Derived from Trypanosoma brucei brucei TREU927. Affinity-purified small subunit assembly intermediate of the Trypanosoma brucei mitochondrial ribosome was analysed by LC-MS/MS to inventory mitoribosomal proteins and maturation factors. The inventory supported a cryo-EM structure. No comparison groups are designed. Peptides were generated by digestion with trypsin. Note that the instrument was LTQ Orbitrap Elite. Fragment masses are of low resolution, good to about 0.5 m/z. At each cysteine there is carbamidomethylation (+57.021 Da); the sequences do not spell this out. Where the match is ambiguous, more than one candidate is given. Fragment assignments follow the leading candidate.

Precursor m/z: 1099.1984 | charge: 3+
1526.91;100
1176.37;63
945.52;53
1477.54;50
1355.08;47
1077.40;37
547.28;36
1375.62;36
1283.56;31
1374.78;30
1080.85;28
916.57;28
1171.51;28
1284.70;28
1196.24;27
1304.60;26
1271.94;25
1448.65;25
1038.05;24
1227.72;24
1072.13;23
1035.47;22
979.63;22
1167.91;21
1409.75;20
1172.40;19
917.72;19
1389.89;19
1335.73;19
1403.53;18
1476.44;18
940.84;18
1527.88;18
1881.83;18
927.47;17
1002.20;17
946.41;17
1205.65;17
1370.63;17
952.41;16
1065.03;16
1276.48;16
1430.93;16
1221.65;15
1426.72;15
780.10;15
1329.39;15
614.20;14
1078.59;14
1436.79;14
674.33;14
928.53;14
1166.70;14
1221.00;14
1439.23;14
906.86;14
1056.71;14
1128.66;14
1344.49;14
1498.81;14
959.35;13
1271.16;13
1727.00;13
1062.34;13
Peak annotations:
- y9, 916.57
- y12 +GFY, 1283.56
- y22^2+, 1176.37
- b8, 945.52
- b10 +PE, 1171.51
- b13 +TLL, 1498.81
- b15 +DL, 1727.00
- b19^2+, 1035.47
- b27^2+, 1477.54
- b28^2+ +V, 1526.91
- y26-18^2+, 1389.89
- b8-18, 927.47
- b25^2+ or y25^2+, 1355.08
- y9 iso1, 917.72
- b8 iso1, 946.41
- b10 iso1, 1172.40
- y12 iso1, 1284.70
Interpretation: WNQASVMQPETLLDLSQAGFYEGAANMVPK
Assignment confidence: fairly confident
Molecular formula: C146H223N37O46S2 | Theoretical neutral mass: 3294.5689 Da | Error: +1.3 ppm | Intensity explained: 39% | Backbone bonds with an ion: 9 of 29 | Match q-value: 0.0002